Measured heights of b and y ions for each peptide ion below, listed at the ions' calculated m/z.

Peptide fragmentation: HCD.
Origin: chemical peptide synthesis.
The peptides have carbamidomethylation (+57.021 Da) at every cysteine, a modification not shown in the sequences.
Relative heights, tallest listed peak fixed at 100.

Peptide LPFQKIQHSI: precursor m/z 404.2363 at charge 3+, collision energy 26
110.071;2 (Imm-H)
132.102;3 (y1)
211.144;4 (b2)
219.134;10 (y2)
299.171;2 (y5++)
356.193;9 (y3)
363.219;2 (y6++)
427.248;6 (y7++)
484.251;17 (y4)
496.787;2 (b8++)
500.782;41 (y8++)
540.303;22 (b9++)
549.309;100 (y9++)
597.336;8 (y5)
614.366;3 (b5)
725.430;15 (y6)
853.489;9 (y7)
1000.557;5 (y8)

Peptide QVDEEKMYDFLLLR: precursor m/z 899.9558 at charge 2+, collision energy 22
175.119;36 (y1)
228.134;16 (b2)
288.203;23 (y2)
343.161;9 (b3)
401.287;11 (y3)
472.204;14 (b4)
514.371;9 (y4)
599.836;6 (y9++)
601.246;33 (b5)
661.440;100 (y5)
728.879;21 (y11++)
776.466;20 (y6)
786.392;44 (y12++)
835.927;12 (y13++)
860.382;23 (b7)
939.530;55 (y7)
1023.445;8 (b8)
1070.570;55 (y8)
1138.472;52 (b9)
1198.665;34 (y9)
1327.708;16 (y10)
1456.750;13 (y11)
1511.709;8 (b12)
1571.777;16 (y12)
1624.793;6 (b13)

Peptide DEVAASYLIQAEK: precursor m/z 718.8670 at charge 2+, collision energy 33
147.113;6 (y1)
245.077;100 (b2)
276.155;3 (y2)
344.145;35 (b3)
347.193;12 (y3)
415.182;13 (b4)
475.251;21 (y4)
476.261;4 (y8++)
486.219;4 (b5)
588.335;20 (y5)
701.419;12 (y6)
864.483;12 (y7)
951.515;32 (y8)
1022.552;28 (y9)
1093.589;34 (y10)
1192.657;5 (y11)

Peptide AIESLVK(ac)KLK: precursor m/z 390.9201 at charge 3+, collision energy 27
147.113;17 (y1)
185.128;26 (b2)
260.197;9 (y2)
329.237;7 (y5++)
385.779;16 (y6++)
388.292;12 (y3)
429.295;36 (y7++)
493.816;100 (y8++)
550.358;23 (y9++)
558.397;51 (y4)
657.466;43 (y5)
770.550;15 (y6)
857.582;15 (y7)
986.624;4 (y8)

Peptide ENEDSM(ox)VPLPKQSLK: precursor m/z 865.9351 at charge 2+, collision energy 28
147.113;5 (y1)
244.093;5 (b2)
260.197;3 (y2)
347.229;7 (y3)
373.135;4 (b3)
475.287;5 (y4)
488.162;4 (b4)
575.194;3 (b5)
603.382;2 (y5)
622.358;10 (y11++)
679.871;3 (y12++)
700.435;46 (y6)
722.230;9 (b6)
744.392;5 (y13++)
801.414;4 (y14++)
813.519;3 (y7)
821.298;14 (b7)
910.572;100 (y8)
1009.640;14 (y9)
1031.435;5 (b9)
1156.676;4 (y10)
1243.708;8 (y11)
1358.735;3 (y12)
1384.641;2 (b12)

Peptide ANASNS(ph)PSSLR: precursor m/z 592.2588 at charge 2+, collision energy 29
175.119;16 (y1)
186.087;95 (b2)
257.124;33 (b3)
288.203;10 (y2)
344.156;8 (b4)
375.235;13 (y3)
420.684;6 (y7++)
458.199;3 (b5)
462.267;6 (y4)
464.200;11 (y8++)
499.719;18 (y9++)
556.740;7 (y10++)
559.320;100 (y5)
726.318;20 (y6)
840.361;34 (y7)
927.393;63 (y8)
998.430;40 (y9)
1009.399;7 (b10)